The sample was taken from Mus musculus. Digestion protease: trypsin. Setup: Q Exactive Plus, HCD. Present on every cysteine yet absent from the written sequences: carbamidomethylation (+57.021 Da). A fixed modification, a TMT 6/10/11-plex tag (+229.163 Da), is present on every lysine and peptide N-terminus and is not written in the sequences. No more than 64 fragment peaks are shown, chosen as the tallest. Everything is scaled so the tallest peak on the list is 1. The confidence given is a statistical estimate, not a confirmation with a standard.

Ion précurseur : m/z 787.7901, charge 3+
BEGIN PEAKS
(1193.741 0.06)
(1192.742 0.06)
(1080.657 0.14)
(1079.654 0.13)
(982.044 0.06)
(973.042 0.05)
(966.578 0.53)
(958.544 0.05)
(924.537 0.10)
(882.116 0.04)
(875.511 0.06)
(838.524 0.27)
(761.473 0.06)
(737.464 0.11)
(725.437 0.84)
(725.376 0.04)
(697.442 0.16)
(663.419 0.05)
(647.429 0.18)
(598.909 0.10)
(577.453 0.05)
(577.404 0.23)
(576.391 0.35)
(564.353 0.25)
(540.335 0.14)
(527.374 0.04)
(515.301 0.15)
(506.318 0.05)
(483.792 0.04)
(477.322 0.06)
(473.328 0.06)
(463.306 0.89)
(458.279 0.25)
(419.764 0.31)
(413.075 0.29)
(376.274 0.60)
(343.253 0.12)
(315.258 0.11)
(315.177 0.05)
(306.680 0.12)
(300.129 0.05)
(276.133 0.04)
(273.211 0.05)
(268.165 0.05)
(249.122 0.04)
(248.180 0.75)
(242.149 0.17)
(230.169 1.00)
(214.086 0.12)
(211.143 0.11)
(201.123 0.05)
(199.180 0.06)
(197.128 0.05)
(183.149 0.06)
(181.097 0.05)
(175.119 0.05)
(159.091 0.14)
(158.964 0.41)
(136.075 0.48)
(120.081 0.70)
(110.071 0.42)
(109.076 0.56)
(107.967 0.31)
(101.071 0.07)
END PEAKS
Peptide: IDGPLLQILFM[Oxidation]NNAISK
Assignment confidence: 99%
Also possible: n/a
Formula: C102[13C]8H183N23[15N]2O29S; Monoisotopic mass: 2360.3543 Da; Cleavages seen: 14 of 16; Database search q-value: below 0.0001; Protein match: Zinc finger CCHC domain-containing protein 8 (Zcchc8, Q9CYA6); Taxon: Mus musculus; Order taken from the database: P4-L5, F10-M11
Peak assignments:
230.17  whole tag
463.31  y2
725.44  b5
120.08  immonium F
376.27  y1
966.58  b7
576.39  y3
838.52  b6
458.28  b2
647.43  y4
242.15  int(LQ)
697.44  a5
515.30  b3
1080.66  b8 isotope
1079.65  b8
343.25  b1
315.26  a1
211.14  int(PL)
101.07  immonium Q
761.47  y5
183.15  int(PL-28)
875.51  y6
1193.74  b9 isotope
1192.74  b9
268.17  int(GPL)
300.13  int(NNA)
958.54  y7-64
201.12  int(IS)